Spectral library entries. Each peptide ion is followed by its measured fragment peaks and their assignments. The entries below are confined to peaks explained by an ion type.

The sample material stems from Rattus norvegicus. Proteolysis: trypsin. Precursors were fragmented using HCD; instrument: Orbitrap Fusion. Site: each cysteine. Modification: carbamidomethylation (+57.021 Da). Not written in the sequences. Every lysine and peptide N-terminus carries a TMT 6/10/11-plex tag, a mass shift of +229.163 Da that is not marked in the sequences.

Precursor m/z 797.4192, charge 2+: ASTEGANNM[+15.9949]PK
230.170 999 intact tag
273.212 245 a1
301.207 154 b1
376.277 88 y1
388.239 147 b2
461.293 96 a3
473.329 851 y2
556.367 157 y3-64
590.334 119 a4
618.330 268 b4
670.411 107 y4-64
675.351 288 b5
718.392 135 a6
746.386 236 b6
765.421 601 parent-64^2
784.451 92 y5-64
860.432 232 b7
912.510 109 y7-64
946.480 190 a8
974.477 327 b8
1057.514 195 b9-64
P(correct): 99%

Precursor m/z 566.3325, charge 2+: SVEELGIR
158.092 107 y1-17
175.119 366 y1
230.170 999 intact tag
317.202 137 b1
458.309 237 y4
545.314 215 b3
557.327 102 parent-18^2
646.362 99 a4
674.357 458 b4
787.442 120 b5
844.463 339 b6
P(correct): 99%

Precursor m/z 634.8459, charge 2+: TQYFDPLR
120.081 53 immonium F
136.076 33 immonium Y
157.108 11 y1-18
158.092 47 y1-17
175.119 382 y1
183.149 127 PL-28 internal
211.144 53 PL internal
230.170 186 intact tag
263.103 17 FD internal
271.177 70 y2-17
288.203 22 y2
303.223 54 a1
331.218 95 b1
367.246 55 y3-18
368.230 156 y3-17
385.256 999 y3
431.282 41 a2
441.266 21 b2-18
459.277 166 b2
483.256 18 y4-17
594.345 83 a3
605.314 10 b3-17
622.340 161 b3
741.413 37 a4
769.408 71 b4
810.412 14 y6
866.424 19 b5-18
867.408 14 b5-17
884.435 471 b5
938.472 15 y7
P(correct): 99%

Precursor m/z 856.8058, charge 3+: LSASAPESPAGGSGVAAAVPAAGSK
141.102 116 AP-28 internal
169.097 150 AP internal
214.118 47 AAA internal
226.118 113 PAG internal
227.102 69 PE internal
230.170 464 intact tag
240.134 58 PAA internal
256.129 32 SAP internal
283.140 102 PAGG internal
296.124 107 PES-18 internal
313.150 32 SPAG internal
314.134 81 PES internal
315.259 57 a1
343.254 115 b1
370.172 58 PAGGS internal
376.276 171 y1
380.232 45 y6^2
430.286 121 b2
463.308 100 y2
473.329 33 a3
501.324 149 b3
520.329 269 y3
560.362 64 a4
570.344 78 b4-18
588.356 494 b4
591.367 282 y4
631.398 151 a5
641.383 157 b5-18
659.393 944 b5
662.404 145 y5
741.445 49 y6-18
759.456 999 y6
858.523 98 y7
885.488 345 b7
929.562 47 y8
944.524 79 a8
954.509 154 b8-18
972.519 532 b8
1000.598 37 y9
1071.637 35 y10
1140.611 87 b10
1197.631 48 b11
P(correct): 99%

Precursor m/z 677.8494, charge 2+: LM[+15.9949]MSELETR
158.092 146 y1-17
175.119 288 y1
230.170 718 intact tag
259.140 138 y2-17
276.167 618 y2
315.259 313 a1
343.254 250 b1
426.292 129 b2-64
518.293 175 y4
557.333 86 b3-64
644.364 139 b4-64
645.850 999 parent-64^2
647.336 65 y5
734.368 75 y6
773.407 378 b5-64
837.405 59 b5
865.408 107 y7
886.490 169 b6-64
948.445 244 y8-64
1015.532 130 b7-64
1061.531 85 b7-18
P(correct): 90%
Alternatives: LMM[+15.9949]SELETR | 5%